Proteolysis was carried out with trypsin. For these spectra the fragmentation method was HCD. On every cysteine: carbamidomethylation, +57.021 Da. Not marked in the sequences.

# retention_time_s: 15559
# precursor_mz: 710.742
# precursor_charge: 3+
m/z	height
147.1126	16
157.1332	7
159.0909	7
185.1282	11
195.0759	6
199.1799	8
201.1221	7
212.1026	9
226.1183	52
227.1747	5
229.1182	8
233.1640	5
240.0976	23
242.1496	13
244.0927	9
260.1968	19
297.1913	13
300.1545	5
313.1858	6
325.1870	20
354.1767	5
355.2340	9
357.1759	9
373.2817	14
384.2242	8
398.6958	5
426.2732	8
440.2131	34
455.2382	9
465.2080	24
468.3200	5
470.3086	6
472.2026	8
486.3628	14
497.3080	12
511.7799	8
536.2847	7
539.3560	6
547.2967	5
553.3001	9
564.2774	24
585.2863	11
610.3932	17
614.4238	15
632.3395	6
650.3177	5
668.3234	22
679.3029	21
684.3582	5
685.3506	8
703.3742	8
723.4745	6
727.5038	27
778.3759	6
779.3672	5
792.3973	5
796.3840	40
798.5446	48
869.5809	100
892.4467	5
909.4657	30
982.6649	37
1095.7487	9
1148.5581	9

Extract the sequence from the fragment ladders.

Precursor (3+) at m/z 710.742: neutral mass 2129.204 Da.

y ions in order from the C-terminus, measured from water plus a proton (19.018):
y1 147.1126: +128.0948 = K
y2 260.1968: +113.0842 = L/I
y3 373.2817: +113.0849 = L/I
y4 486.3628: +113.0811 = L/I
y5 614.4238: +128.0610 = Q
y6 727.5038: +113.0800 = L/I
y7 798.5446: +71.0408 = A
y8 869.5809: +71.0363 = A
y9 982.6649: +113.0840 = L/I
y10 1095.7487: +113.0838 = L/I
Subtract the last y ion from the whole peptide (MH+): 1034.46 = an unassigned stretch

b ions: N-terminus first, starting mass one proton (1.007):
b? 240.0976: +239.0903 = an unassigned stretch
b? 465.2080: +225.1104 = a gap that fits P + Q (order open)
b? 564.2774: +99.0694 = V
b? 679.3029: +115.0255 = D
b? 1148.5581: +469.2552 = an unassigned stretch

The complement of y 1095.7487 lies 356.17 from b 679.3029: an unassigned stretch

Reading, N- to C-terminus: [gap 239.0903][gap 225.1104]VD[gap 356.17]LLAALQLLLK (unresolved stretches are given as masses). Leu and Ile weigh the same, so both are written L.

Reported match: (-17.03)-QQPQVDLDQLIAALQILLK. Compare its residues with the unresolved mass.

239.0903 = (-17.03)-QQ (calculated 239.091)
225.1104 = PQ (calculated 225.111)
356.17 = LDQ (calculated 356.170)
Calculated mass 2129.210 Da; observed 2129.204 Da.

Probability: 0.99
Assignments: y(1) (147.1126), y(2) (260.1968), y(3) (373.2817), y(4) (486.3628), y(5) (614.4238), y(6) (727.5038), y(7) (798.5446), y(8) (869.5809), y(9) (982.6649), y(10) (1095.7487), b(2) (240.0976), b(4) (465.2080), b(5) (564.2774), b(6) (679.3029), b(10) (1148.5581), a(2) (212.1026), a(5) (536.2847), int(IA-CO) (157.1332), int(IA) (185.1282), int(LI-CO) (199.1799), int(DL-CO) (201.1221), int(QP) (226.1183), int(LI) (227.1747), int(DL) (229.1182), int(QL) (242.1496), int(DQ) (244.0927), int(ALQ) (313.1858), int(PQV) (325.1870), int(QPQ) (354.1767), int(QLI) (355.2340), int(LDQ) (357.1759), int(AALQ) (384.2242), int(QLIA) (426.2732), int(PQVD) (440.2131), int(LQIL) (468.3200), int(DLDQ) (472.2026), int(PQVDL) (553.3001), int(PQVDLD) (668.3234)